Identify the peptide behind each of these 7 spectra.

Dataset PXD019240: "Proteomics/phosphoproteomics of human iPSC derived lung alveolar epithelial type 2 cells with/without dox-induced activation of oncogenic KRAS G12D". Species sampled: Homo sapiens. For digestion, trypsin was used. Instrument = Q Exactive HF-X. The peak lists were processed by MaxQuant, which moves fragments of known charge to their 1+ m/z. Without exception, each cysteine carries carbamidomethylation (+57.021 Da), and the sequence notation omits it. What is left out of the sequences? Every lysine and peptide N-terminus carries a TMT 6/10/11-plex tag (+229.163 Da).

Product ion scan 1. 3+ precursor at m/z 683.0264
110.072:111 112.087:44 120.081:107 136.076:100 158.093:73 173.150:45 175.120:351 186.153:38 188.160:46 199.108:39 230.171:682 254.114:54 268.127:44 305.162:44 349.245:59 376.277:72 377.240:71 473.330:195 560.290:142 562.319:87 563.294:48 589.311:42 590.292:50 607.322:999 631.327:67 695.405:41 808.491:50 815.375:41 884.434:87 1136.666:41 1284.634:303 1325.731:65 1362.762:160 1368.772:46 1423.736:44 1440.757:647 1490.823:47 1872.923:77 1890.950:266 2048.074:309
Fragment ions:
175.120  y1
607.322  y5
377.240  b1
562.319  b3
1325.731  b7
1440.757  b8
158.093  y1-NH3
305.162  y2-NH3
589.311  y5-H2O
590.292  y5-NH3
1423.736  b8-NH3
349.245  a1
199.108  internal PT
112.087  imm. R-NH3
120.081  imm. F
136.076  imm. Y
230.171  tag ion
Putative peptide: FGQYNKEDPTSFR (probable)
Theoretical neutral mass: 2046.0576 Da
Neutral mass: 2046.057 Da
Residues the ladder does not order: G2-Q3, Y4-E7, P9-F12

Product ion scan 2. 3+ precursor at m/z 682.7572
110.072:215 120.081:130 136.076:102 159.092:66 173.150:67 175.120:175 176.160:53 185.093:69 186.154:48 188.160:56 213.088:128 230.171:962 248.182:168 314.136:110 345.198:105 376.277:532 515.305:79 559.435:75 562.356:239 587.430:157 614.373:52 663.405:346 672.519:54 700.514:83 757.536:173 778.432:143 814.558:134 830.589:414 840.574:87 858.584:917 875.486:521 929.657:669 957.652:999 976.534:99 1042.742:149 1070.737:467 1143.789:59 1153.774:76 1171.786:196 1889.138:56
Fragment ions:
376.277  y1
562.356  y2
663.405  y3
778.432  y4
875.486  y5
976.534  y6
587.430  b1
700.514  b2
757.536  b3
858.584  b4
957.652  b5
1070.737  b6
1171.786  b7
840.574  b4-H2O
1153.774  b7-H2O
559.435  a1
672.519  a2
830.589  a4
929.657  a5
1042.742  a6
1143.789  a7
185.093  internal PD-CO
213.088  internal PD
314.136  internal TPD
159.092  imm. W
230.171  tag ion
Putative peptide: KLGTVITPDTWK (confident)
Theoretical neutral mass: 2045.2493 Da
Neutral mass: 2045.250 Da
Residues the ladder does not order: none

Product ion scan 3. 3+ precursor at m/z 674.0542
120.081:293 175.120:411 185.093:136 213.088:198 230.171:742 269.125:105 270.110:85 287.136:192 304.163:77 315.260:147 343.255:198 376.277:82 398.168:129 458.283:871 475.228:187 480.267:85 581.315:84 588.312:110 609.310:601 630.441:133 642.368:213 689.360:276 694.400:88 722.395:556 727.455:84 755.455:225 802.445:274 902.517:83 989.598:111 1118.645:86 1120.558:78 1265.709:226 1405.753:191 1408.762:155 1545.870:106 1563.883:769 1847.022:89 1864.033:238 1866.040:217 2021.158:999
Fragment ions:
175.120  y1
304.163  y2
989.598  y6
1118.645  y7
1265.709  y8
343.255  b1
458.283  b2
642.368  b4
755.455  b5
902.517  b6
287.136  y2-NH3
315.260  a1
727.455  a5
120.081  imm. F
230.171  tag ion
Putative peptide: LDPSIFESLQKER (confident)
Theoretical neutral mass: 2019.1406 Da
Neutral mass: 2019.141 Da
Residues the ladder does not order: P3-S4, S8-K11

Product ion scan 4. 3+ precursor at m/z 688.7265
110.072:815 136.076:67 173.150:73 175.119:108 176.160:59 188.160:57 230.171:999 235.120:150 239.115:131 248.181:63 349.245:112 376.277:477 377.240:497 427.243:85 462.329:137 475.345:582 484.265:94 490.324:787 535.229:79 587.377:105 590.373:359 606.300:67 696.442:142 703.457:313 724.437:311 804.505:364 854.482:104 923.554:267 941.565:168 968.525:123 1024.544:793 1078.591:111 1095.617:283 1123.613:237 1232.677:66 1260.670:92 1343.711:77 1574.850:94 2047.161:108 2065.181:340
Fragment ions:
376.277  y1
475.345  y2
590.373  y3
703.457  y4
804.505  y5
941.565  y6
1574.850  y12
377.240  b1
490.324  b2
587.377  b3
724.437  b4
427.243  b5++
484.265  b6++
1024.544  b7
1123.613  b8
1260.670  b9
923.554  y6-H2O
1343.711  b10-H2O
349.245  a1
462.329  a2
696.442  a4
1095.617  a8
1232.677  a9
235.120  internal PH
239.115  internal HT
535.229  internal PHENG
110.072  imm. H
230.171  tag ion
Putative peptide: FIPHENGVHTIDVK (confident)
Theoretical neutral mass: 2063.1570 Da
Neutral mass: 2063.158 Da
Residues the ladder does not order: none

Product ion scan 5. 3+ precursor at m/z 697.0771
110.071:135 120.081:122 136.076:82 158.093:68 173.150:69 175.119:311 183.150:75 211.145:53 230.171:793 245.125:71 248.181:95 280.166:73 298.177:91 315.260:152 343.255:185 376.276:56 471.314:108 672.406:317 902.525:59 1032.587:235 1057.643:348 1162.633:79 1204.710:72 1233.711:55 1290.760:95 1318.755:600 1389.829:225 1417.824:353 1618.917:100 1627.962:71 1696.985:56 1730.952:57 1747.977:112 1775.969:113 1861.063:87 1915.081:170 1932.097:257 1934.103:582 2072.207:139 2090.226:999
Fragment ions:
175.119  y1
672.406  y6
1032.587  y9
1618.917  y13
343.255  b1
471.314  b2
1057.643  b6
1204.710  b7
1318.755  b8
1417.824  b9
1627.962  b11
158.093  y1-NH3
245.125  y2-NH3
1696.985  b12-H2O
315.260  a1
1290.760  a8
1389.829  a9
183.150  internal PL-CO
211.145  internal PL
280.166  internal PLS-H2O
298.177  internal PLS
120.081  imm. F
230.171  tag ion
Putative peptide: LQGGKDFNVPLSISR (confident)
Theoretical neutral mass: 2088.2097 Da
Neutral mass: 2088.209 Da
Residues the ladder does not order: G3-D6, P10-L11, S12-S14

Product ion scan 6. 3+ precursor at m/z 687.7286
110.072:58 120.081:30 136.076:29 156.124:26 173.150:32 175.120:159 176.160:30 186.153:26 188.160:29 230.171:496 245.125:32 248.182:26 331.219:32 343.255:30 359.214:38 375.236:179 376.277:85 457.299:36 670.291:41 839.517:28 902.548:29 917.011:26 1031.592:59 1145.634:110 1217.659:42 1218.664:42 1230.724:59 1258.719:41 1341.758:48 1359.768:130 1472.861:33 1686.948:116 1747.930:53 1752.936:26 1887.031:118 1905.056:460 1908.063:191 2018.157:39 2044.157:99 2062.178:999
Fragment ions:
175.120  y1
375.236  y3
902.548  b4
1031.592  b5
1145.634  b6
1258.719  b7
1359.768  b8
1472.861  b9
1686.948  b11
245.125  y2-NH3
1341.758  b8-H2O
1230.724  a7
230.171  tag ion
Putative peptide: SNNKENITIVDISR (confident)
Theoretical neutral mass: 2060.1632 Da
Neutral mass: 2060.164 Da
Residues the ladder does not order: S1-K4, V10-D11, I12-S13

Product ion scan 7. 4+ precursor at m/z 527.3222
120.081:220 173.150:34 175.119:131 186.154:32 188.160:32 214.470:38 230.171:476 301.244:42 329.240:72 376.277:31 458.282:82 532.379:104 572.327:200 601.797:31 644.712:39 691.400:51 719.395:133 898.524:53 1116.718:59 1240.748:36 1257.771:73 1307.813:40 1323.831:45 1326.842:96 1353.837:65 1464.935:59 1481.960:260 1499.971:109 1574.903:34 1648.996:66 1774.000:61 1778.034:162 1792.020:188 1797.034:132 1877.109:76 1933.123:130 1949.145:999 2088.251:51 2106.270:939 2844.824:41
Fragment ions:
175.119  y1
532.379  y2
1648.996  y9
1778.034  y10
329.240  b1
458.282  b2
572.327  b3
719.395  b4
1574.903  b9
1257.771  y6-NH3
301.244  a1
691.400  a4
2106.270  precursor
120.081  imm. F
230.171  tag ion
Putative peptide: VENFIQKQEKR (confident)
Theoretical neutral mass: 2105.2566 Da
Neutral mass: 2105.260 Da
Residues the ladder does not order: I5-E9